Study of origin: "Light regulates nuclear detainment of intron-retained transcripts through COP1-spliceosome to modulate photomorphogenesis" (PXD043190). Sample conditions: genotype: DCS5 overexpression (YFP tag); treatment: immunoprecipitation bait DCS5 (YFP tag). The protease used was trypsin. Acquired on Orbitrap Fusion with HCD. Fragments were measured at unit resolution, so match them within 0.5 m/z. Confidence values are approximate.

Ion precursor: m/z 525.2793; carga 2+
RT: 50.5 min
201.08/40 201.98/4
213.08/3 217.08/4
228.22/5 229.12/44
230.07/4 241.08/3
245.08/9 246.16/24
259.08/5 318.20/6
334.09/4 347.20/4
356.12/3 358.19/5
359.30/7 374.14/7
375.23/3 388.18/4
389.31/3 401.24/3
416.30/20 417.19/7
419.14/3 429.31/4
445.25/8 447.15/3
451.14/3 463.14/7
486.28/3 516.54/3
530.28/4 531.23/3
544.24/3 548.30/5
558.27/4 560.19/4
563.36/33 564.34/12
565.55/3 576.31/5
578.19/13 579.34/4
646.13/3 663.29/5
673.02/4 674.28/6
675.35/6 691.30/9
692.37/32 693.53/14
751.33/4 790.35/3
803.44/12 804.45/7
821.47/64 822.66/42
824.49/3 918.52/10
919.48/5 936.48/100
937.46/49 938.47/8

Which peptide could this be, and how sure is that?
  LDEEFGIVK (0.99)

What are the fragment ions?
[(246.16, "y2"), (359.30, "y3"), (416.30, "y4"), (563.36, "y5"), (692.37, "y6"), (821.47, "y7"), (936.48, "y8"), (229.12, "b2"), (358.19, "b3"), (691.30, "b6"), (228.22, "y2-H2O"), (675.35, "y6-NH3"), (803.44, "y7-H2O"), (918.52, "y8-H2O"), (201.08, "a2"), (663.29, "a6"), (417.19, "y4 isotope"), (564.34, "y5 isotope"), (693.53, "y6 isotope"), (822.66, "y7 isotope"), (937.46, "y8 isotope")]

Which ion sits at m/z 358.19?
The peak at m/z 358.19 is the ion b3, which here means the first 3 residues (LDE), charge 1+.

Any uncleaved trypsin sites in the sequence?
No missed cleavages.